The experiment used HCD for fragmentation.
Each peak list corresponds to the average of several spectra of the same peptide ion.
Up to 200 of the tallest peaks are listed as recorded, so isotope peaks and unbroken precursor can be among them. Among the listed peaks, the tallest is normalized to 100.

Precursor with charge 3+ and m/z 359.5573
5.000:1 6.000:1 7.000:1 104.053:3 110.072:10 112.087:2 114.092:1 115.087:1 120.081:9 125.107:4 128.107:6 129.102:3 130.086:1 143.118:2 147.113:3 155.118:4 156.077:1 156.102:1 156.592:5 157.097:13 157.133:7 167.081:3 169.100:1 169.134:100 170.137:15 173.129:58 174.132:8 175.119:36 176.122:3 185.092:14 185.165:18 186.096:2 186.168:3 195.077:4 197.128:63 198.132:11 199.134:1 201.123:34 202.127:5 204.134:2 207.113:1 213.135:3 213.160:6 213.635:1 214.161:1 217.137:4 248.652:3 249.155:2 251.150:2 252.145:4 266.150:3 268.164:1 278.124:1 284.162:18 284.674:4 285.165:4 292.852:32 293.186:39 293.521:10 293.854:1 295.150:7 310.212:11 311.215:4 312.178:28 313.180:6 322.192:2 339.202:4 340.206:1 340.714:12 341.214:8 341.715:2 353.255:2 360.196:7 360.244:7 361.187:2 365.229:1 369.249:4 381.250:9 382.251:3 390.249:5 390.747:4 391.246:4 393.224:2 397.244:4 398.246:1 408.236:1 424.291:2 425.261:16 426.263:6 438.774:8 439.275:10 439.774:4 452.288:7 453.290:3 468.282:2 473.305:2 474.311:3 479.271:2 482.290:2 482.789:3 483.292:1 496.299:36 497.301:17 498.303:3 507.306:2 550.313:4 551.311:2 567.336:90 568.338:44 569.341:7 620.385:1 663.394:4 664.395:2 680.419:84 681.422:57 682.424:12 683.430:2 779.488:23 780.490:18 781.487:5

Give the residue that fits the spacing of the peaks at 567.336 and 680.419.
gap=113.083; residue=leucine or isoleucine (L/I); residue mass=113.084

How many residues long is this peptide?
Number of residues: 10.

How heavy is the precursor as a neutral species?
1075.650 Da, which is the difference m/z − 1.00728 multiplied by 3.

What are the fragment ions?
* 175.119 = y1 +R
* 312.178 = y2 +H
* 156.592 = y2²⁺
* 425.261 = y3 +I
* 213.135 = y3²⁺
* 496.299 = y4 +A
* 248.652 = y4²⁺
* 567.336 = y5 +A
* 680.419 = y6 +I
* 340.714 = y6²⁺
* 779.488 = y7 +V
* 390.249 = y7²⁺
* 438.774 = y8²⁺ +P
* 292.852 = y8³⁺
* 482.290 = y9²⁺ +S
* 201.123 = b2 +IS
* 397.244 = b4 +PV
* 295.150 = y2-NH3
* 408.236 = y3-NH3
* 479.271 = y4-NH3
* 550.313 = y5-NH3
* 663.394 = y6-NH3
* 173.129 = a2
* 369.249 = a4
* 157.097 = int(SP-CO)
* 167.081 = int(SP-H2O)
* 169.134 = int(PV-CO)
* 185.092 = int(SP)
* 185.165 = int(VI-CO)
* 197.128 = int(PV)
* 213.160 = int(VI)
* 251.150 = int(IH)
* 266.150 = int(SPV-H2O)
* 284.162 = int(SPV)
* 310.212 = int(PVI)
* 322.192 = int(AIH)
* 381.250 = int(PVIA)
* 393.224 = int(AAIH)
* 452.288 = int(PVIAA)
* 110.072 = immonium H
* 112.087 = immonium R-NH3
* 170.137 = int(PV-CO) iso1
* 174.132 = a2 iso1
* 176.122 = y1 iso1
* 186.096 = int(SP) iso1
* 186.168 = int(VI-CO) iso1
* 198.132 = int(PV) iso1
* 199.134 = int(PV) iso2
* 202.127 = b2 iso1
* 213.635 = y3²⁺ iso1
* 214.161 = int(VI) iso1
* 249.155 = y4²⁺ iso1
* 285.165 = int(SPV) iso1
* 311.215 = int(PVI) iso1
* 313.180 = y2 iso1
* 341.214 = y6²⁺ iso1
* 341.715 = y6²⁺ iso2
* 382.251 = int(PVIA) iso1
* 390.747 = y7²⁺ iso1
* 391.246 = y7²⁺ iso2
* 398.246 = b4 iso1
* 426.263 = y3 iso1
* 453.290 = int(PVIAA) iso1
* 497.301 = y4 iso1
* 498.303 = y4 iso2
* 551.311 = y5-NH3 iso1
* 568.338 = y5 iso1
* 569.341 = y5 iso2
* 664.395 = y6-NH3 iso1
* 681.422 = y6 iso1
* 682.424 = y6 iso2
* 683.430 = y6 iso3
* 780.490 = y7 iso1
* 781.487 = y7 iso2

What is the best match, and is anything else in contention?
ISPVIAAIHR (0.99)